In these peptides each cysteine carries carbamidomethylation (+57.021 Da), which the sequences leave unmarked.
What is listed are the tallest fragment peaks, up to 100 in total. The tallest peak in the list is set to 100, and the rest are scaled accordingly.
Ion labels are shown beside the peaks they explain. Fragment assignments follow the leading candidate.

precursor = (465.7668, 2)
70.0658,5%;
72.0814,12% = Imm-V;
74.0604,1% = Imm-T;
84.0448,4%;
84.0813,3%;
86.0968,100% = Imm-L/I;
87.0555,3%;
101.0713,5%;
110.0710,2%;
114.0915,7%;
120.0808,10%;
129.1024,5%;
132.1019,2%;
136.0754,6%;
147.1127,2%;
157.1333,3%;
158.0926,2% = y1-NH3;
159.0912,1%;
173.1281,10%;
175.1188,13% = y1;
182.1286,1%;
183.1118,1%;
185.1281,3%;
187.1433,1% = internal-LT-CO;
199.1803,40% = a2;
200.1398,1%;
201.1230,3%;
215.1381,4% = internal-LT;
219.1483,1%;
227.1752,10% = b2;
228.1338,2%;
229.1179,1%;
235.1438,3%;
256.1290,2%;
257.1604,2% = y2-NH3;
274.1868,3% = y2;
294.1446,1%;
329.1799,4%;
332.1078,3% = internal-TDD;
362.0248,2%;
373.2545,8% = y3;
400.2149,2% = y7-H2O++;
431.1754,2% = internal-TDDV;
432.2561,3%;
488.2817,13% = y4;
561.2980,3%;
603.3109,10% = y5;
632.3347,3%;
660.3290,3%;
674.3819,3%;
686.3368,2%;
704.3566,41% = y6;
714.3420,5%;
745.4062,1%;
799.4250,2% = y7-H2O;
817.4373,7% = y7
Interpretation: LLTDDVVR (almost certain)
Precursor error: +0.9 ppm | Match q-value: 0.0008 | Observed mass: 929.519 Da

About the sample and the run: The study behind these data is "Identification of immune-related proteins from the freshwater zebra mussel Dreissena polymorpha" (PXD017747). Sample origin: Dreissena polymorpha. Digestion protease: trypsin. The mass spectrometer used for acquisition was Q Exactive HF.